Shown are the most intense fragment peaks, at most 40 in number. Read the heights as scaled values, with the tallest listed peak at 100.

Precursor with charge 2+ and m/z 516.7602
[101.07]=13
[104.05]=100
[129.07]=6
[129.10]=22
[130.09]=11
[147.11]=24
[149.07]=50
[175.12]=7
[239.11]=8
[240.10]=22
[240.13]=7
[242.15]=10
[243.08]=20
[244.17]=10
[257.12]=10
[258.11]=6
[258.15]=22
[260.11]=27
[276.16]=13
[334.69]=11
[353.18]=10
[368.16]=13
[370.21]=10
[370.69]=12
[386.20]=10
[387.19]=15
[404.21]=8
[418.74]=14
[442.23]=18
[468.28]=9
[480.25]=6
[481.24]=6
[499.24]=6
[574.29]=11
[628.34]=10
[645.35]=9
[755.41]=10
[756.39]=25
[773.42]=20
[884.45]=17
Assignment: MQQQLQEK, confident
Chemical formula: C42H73N13O15S | Calculated mass: 1031.5070 Da | Protein match: Leucine-rich repeat-containing protein DDB_G0290503 isoform X1 (LOC106569441, A0ABM3CUI0) | Protein's organism: Salmo salar | Measured neutral mass: 1031.506 Da
Annotation:
[101.07]=13 <imm Q>
[104.05]=100 <imm M>
[129.07]=6 <unassigned>
[129.10]=22 <y1-H2O+>
[130.09]=11 <y1-NH3+>
[147.11]=24 <y1+>
[149.07]=50 <unassigned>
[175.12]=7 <unassigned>
[239.11]=8 <unassigned>
[240.10]=22 <internal-QE-H2O>
[240.13]=7 <unassigned>
[242.15]=10 <internal-QL>
[243.08]=20 <b2-NH3+>
[244.17]=10 <unassigned>
[257.12]=10 <internal-QQ>
[258.11]=6 <internal-QE>
[258.15]=22 <y2-H2O+>
[260.11]=27 <b2+>
[276.16]=13 <y2+>
[334.69]=11 <unassigned>
[353.18]=10 <unassigned>
[368.16]=13 <unassigned>
[370.21]=10 <unassigned>
[370.69]=12 <unassigned>
[386.20]=10 <y3-H2O+>
[387.19]=15 <y3-NH3+>
[404.21]=8 <y3+>
[418.74]=14 <unassigned>
[442.23]=18 <y7-H2O++>
[468.28]=9 <unassigned>
[480.25]=6 <unassigned>
[481.24]=6 <unassigned>
[499.24]=6 <unassigned>
[574.29]=11 <unassigned>
[628.34]=10 <unassigned>
[645.35]=9 <y5+>
[755.41]=10 <y6-H2O+>
[756.39]=25 <y6-NH3+>
[773.42]=20 <y6+>
[884.45]=17 <y7-NH3+>

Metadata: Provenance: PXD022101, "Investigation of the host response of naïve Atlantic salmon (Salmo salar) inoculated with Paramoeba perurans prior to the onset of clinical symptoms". Material from Salmo salar was analysed. Experimental condition: material: blood serum. Digestion protease: trypsin. MS instrument: Q Exactive | fragmentation: HCD.